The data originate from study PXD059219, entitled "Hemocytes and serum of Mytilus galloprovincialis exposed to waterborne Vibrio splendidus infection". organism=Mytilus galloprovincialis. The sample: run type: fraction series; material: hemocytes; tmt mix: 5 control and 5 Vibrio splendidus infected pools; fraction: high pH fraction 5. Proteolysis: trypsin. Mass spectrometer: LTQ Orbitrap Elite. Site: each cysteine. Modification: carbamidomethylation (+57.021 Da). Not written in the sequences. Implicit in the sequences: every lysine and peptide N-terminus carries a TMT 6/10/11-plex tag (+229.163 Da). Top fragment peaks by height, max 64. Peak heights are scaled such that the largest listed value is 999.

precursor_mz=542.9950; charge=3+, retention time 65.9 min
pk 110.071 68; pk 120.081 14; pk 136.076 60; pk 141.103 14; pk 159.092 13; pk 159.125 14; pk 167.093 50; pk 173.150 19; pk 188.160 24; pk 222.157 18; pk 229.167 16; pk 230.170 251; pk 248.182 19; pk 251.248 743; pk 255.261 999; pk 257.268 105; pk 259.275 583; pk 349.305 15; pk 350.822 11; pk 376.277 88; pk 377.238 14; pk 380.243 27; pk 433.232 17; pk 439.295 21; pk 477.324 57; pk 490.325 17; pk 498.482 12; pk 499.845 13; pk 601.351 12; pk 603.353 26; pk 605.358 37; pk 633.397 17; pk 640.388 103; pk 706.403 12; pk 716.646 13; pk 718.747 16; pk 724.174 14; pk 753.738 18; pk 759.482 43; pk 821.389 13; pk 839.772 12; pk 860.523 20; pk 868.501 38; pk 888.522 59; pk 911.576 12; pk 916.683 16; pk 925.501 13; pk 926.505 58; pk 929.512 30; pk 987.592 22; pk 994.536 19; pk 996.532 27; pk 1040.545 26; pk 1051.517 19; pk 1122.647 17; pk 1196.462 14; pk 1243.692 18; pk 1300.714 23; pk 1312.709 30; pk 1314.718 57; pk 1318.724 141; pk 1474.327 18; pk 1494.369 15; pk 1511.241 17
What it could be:
1. KGDEVYTK [0.90]
Elemental formula: C65[13C]12H126N13[15N]3O21
Monoisotopic mass: 1625.9597 Da
Mass error: +2.1 ppm
Matched intensity: 18%
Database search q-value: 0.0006
Annotation: whole tag 230.17, y3 640.39, y1 376.28, imm. Y 136.08, b4 888.52, y2 477.32, b3 759.48, y5 868.50, b3^2 380.24, y7 1040.55, b5 987.59, a4 860.52